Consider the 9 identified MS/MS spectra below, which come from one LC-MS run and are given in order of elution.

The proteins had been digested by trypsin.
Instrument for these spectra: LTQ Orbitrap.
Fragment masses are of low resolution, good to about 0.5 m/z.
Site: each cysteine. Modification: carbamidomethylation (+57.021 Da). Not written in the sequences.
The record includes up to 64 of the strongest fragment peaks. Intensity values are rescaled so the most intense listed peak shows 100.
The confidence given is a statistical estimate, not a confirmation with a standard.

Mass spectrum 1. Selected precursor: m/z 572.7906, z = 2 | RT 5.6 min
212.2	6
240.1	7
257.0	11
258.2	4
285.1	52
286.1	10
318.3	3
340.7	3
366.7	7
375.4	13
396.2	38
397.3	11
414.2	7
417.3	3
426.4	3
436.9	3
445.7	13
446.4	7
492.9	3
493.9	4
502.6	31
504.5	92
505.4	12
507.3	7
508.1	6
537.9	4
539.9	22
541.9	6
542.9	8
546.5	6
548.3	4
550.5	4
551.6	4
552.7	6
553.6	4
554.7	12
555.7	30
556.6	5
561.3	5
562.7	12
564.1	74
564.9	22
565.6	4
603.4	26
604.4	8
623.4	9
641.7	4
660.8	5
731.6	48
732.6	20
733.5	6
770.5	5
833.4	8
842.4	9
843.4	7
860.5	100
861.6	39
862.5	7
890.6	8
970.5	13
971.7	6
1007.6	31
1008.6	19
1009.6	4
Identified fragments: 375.4 is y3, 603.4 is y5, 731.6 is y6, 860.5 is y7, 1007.6 is y8, 285.1 is b2, 414.2 is b3, 770.5 is b6, 970.5 is b8, 396.2 is b3-H2O, 623.4 is b5-H2O, 504.5 is y4 or y8^2, 564.1 is parent-H2O^2, 397.3 is b3-H2O+i, 604.4 is y5+i, 732.6 is y6+i, 861.6 is y7+i, 971.7 is b8+i, 1008.6 is y8+i
First choice: HFEKVEAER
Estimated confidence: firm, 99%
Calculated mass: 1143.5673 Da | Precursor mass error: -0.5 ppm | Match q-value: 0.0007

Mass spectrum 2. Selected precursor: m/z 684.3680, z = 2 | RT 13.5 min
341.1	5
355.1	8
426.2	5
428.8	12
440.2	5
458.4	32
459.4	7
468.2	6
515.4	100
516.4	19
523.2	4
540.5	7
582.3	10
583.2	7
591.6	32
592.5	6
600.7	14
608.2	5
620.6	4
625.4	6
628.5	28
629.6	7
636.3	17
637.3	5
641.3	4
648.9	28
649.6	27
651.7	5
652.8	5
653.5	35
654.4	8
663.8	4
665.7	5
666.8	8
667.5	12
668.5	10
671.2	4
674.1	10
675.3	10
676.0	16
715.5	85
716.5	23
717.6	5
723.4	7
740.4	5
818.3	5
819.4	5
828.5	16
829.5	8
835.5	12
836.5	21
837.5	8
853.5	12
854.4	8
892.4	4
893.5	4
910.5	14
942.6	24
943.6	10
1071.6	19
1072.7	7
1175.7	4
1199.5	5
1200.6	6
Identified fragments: 458.4 is y4, 515.4 is y5, 628.5 is y6, 715.5 is y7, 828.5 is y8, 942.6 is y9, 1071.6 is y10, 600.7 is y11^2, 648.9 is y12^2, 426.2 is b4, 653.5 is b6, 740.4 is b7, 853.5 is b8, 910.5 is b9, 591.6 is y11-H2O^2, 523.2 is b5-NH3, 636.3 is b6-NH3, 723.4 is b7-NH3, 835.5 is b8-H2O, 836.5 is b8-NH3, 1175.7 is b12-H2O, 625.4 is a6, 675.3 is parent-H2O^2, 459.4 is y4+i, 516.4 is y5+i, 629.6 is y6+i, 637.3 is b6-NH3+i, 654.4 is b6+i, 716.5 is y7+i, 829.5 is y8+i, 837.5 is b8-NH3+i, 854.4 is b8+i, 943.6 is y9+i, 1072.7 is y10+i
First choice: APQENISLGPSVR
Estimated confidence: firm, 99%
Calculated mass: 1366.7205 Da | Precursor mass error: +0.7 ppm | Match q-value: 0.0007

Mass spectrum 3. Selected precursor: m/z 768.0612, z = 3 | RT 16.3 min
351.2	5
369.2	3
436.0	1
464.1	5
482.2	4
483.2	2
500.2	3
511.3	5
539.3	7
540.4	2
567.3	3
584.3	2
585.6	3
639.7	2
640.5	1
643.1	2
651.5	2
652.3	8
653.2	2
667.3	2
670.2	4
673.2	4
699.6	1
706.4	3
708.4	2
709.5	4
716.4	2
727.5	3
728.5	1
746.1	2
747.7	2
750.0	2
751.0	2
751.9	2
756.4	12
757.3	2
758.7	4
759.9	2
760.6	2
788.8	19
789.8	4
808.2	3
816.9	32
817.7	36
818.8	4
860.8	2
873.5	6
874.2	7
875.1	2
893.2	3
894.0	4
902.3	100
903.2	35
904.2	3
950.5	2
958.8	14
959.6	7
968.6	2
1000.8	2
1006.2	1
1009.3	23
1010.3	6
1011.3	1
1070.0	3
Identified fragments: 788.8 is y14^2, 816.9 is y15^2, 873.5 is y16^2, 902.3 is y17^2, 958.8 is y18^2, 1009.3 is y19^2, 500.2 is b5, 670.2 is b7, 727.5 is b8, 369.2 is b4-H2O, 652.3 is b7-H2O, 709.5 is b8-H2O, 756.4 is a9, 653.2 is b7-H2O+i, 728.5 is b8+i
First choice: EGVTLGLGGSFDTQKLDQATHK
Estimated confidence: firm, 99%
Calculated mass: 2301.1601 Da | Precursor mass error: +0.7 ppm | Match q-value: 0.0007

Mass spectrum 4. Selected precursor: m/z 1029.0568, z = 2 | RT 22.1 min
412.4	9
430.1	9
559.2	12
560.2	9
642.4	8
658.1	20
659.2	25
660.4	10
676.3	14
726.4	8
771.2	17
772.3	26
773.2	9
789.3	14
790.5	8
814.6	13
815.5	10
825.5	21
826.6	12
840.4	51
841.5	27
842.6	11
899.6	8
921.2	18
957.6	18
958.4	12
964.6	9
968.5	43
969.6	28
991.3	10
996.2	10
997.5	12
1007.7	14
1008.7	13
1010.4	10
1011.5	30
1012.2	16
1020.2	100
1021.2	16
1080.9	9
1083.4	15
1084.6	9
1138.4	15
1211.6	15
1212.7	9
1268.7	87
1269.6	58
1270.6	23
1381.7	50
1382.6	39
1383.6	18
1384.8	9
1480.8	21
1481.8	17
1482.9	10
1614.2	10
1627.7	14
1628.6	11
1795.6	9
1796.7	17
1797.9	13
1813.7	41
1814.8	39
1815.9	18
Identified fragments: 840.4 is y7, 968.5 is y8, 1083.4 is y9, 1211.6 is y10, 1268.7 is y11, 1381.7 is y12, 1480.8 is y13, 814.6 is y14^2, 921.2 is y16^2, 964.6 is y17^2, 430.1 is b4, 676.3 is b6, 789.3 is b7, 1813.7 is b16, 726.4 is y6-NH3, 559.2 is b5-H2O, 659.2 is b6-NH3, 772.3 is b7-NH3, 1020.2 is parent-H2O^2, 773.2 is b7-NH3+i, 790.5 is b7+i, 841.5 is y7+i, 969.6 is y8+i, 1084.6 is y9+i, 1212.7 is y10+i, 1269.6 is y11+i, 1382.6 is y12+i, 1481.8 is y13+i, 1814.8 is b16+i
First choice: ESNVFVIGQDKPWISLPK
Estimated confidence: firm, 99%
Calculated mass: 2056.0993 Da | Precursor mass error: -0.1 ppm | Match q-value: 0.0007

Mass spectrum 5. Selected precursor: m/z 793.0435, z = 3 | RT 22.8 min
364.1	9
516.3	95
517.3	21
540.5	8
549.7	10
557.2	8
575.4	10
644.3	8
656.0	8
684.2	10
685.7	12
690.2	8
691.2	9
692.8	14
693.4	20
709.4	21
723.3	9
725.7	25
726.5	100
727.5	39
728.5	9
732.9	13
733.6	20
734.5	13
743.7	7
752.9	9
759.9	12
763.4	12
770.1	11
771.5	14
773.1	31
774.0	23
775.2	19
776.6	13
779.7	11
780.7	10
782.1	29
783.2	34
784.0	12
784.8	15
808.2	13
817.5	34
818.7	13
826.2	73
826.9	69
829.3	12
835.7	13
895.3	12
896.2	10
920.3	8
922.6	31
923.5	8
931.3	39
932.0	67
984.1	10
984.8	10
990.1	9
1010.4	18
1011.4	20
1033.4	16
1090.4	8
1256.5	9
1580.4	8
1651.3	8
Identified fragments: 516.3 is y4, 726.5 is y6, 364.1 is y6^2, 1011.4 is y9, 644.3 is y11^2, 773.1 is y14^2, 920.3 is b8, 1033.4 is b9, 1090.4 is b10, 684.2 is b12^2, 826.2 is b15^2, 931.3 is b17^2, 709.4 is y6-NH3, 782.1 is b14-H2O^2, 817.5 is b15-H2O^2, 922.6 is b17-H2O^2, 517.3 is y4+i, 727.5 is y6+i
First choice: VNCEDNTSLGEFTLAPIPPM[+15.9949]R
Estimated confidence: good, 90%
Calculated mass: 2376.1090 Da | Precursor mass error: -0.1 ppm | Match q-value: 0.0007

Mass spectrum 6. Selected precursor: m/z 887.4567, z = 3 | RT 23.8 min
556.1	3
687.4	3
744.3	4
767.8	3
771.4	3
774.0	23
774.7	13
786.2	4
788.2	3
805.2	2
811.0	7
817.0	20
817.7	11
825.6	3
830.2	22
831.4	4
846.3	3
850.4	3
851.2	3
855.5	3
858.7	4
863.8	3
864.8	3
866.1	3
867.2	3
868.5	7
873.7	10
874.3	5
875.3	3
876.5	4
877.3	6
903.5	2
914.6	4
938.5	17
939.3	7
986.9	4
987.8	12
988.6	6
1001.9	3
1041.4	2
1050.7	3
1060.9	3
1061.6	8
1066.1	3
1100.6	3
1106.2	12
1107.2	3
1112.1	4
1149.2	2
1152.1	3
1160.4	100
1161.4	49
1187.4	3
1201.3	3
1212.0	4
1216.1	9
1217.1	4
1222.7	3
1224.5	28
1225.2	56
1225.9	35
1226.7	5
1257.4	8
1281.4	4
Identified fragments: 744.3 is y6, 830.2 is y14^2, 873.7 is y15^2, 938.5 is y16^2, 987.8 is y17^2, 1160.4 is y20^2, 774.0 is y20^3, 1224.5 is y21^2, 817.0 is y21^3, 687.4 is b6, 1257.4 is b22^2
First choice: VIEPTFVESPLYKDQGIEFFSSK
Estimated confidence: good, 90%
Calculated mass: 2659.3421 Da | Precursor mass error: +2.3 ppm | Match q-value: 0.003

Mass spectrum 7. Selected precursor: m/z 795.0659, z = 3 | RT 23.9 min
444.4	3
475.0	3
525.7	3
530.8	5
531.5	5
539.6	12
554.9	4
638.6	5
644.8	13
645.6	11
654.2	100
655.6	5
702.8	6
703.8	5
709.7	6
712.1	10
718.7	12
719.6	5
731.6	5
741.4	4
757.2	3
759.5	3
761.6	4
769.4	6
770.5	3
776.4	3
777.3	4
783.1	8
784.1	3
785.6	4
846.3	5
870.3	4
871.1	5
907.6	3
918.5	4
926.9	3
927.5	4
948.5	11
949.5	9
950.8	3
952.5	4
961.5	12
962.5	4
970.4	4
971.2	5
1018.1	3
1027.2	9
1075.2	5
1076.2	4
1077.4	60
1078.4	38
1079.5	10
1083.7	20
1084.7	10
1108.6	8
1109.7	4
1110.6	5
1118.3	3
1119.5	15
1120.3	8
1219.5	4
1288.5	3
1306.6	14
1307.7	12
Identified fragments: 444.4 is y4, 531.5 is y5, 731.6 is y7, 961.5 is y9, 1108.6 is y10, 554.9 is y10^2, 1306.6 is y12, 654.2 is y12^2, 718.7 is y13^2, 948.5 is b8, 1077.4 is b9, 539.6 is b9^2, 712.1 is b12^2, 769.4 is b13^2, 926.9 is b16^2, 970.4 is b17^2, 1027.2 is b18^2, 1083.7 is b19^2, 1119.5 is b20^2, 962.5 is y9+i, 1078.4 is b9+i, 1109.7 is y10+i, 1307.7 is y12+i
First choice: GLNKADYWEPTFDDSISLLAK
Estimated confidence: firm, 99%
Calculated mass: 2382.1743 Da | Precursor mass error: +0.6 ppm | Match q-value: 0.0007

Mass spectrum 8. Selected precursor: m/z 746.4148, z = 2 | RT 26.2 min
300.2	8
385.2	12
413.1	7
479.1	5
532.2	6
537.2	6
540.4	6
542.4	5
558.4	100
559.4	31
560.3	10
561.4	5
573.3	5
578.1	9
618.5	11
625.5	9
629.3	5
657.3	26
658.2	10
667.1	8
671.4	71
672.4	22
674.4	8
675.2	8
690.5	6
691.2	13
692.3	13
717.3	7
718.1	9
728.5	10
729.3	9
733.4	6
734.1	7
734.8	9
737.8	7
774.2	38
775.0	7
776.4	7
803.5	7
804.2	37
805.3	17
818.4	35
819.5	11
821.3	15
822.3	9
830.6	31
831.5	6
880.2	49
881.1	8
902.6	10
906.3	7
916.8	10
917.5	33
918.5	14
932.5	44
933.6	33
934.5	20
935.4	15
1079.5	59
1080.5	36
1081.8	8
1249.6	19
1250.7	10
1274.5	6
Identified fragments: 558.4 is y6, 671.4 is y7, 818.4 is y8, 932.5 is y9, 1079.5 is y10, 1249.6 is y12, 625.5 is y12^2, 300.2 is b3, 413.1 is b4, 674.4 is b6, 821.3 is b7, 1274.5 is b12, 542.4 is b5-H2O, 657.3 is b6-NH3, 803.5 is b7-H2O, 917.5 is b8-NH3, 385.2 is a4, 532.2 is a5, 559.4 is y6+i, 658.2 is b6-NH3+i, 672.4 is y7+i, 819.5 is y8+i, 822.3 is b7+i, 918.5 is b8-NH3+i, 933.6 is y9+i, 1080.5 is y10+i, 1250.7 is y12+i
First choice: LEGLFNFLPATAAK
Estimated confidence: firm, 99%
Calculated mass: 1490.8133 Da | Precursor mass error: +1.2 ppm | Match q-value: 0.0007

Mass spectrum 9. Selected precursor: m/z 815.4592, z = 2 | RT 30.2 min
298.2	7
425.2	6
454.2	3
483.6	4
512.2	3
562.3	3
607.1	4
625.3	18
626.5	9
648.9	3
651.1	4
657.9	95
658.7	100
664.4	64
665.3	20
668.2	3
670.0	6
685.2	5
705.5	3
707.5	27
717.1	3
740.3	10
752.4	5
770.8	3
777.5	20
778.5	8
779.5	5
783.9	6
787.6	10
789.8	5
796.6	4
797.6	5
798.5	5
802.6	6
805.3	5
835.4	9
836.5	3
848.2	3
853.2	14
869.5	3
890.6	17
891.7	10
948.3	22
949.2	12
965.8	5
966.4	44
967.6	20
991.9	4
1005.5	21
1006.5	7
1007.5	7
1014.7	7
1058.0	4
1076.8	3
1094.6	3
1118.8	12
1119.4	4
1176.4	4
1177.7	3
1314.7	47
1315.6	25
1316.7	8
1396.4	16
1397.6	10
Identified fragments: 454.2 is y4, 664.4 is y6, 777.5 is y7, 890.6 is y8, 1005.5 is y9, 1118.8 is y10, 1314.7 is y12, 657.9 is y12^2, 707.5 is y13^2, 512.2 is b5, 625.3 is b6, 740.3 is b7, 853.2 is b8, 966.4 is b9, 1176.4 is b11, 298.2 is b3-H2O, 835.4 is b8-H2O, 948.3 is b9-H2O, 626.5 is b6+i, 665.3 is y6+i, 778.5 is y7+i, 836.5 is b8-H2O+i, 891.7 is y8+i, 949.2 is b9-H2O+i, 967.6 is b9+i, 1006.5 is y9+i, 1315.6 is y12+i
First choice: DTVPVLDLLPLGYSK
Estimated confidence: firm, 99%
Calculated mass: 1628.9025 Da | Precursor mass error: +0.8 ppm | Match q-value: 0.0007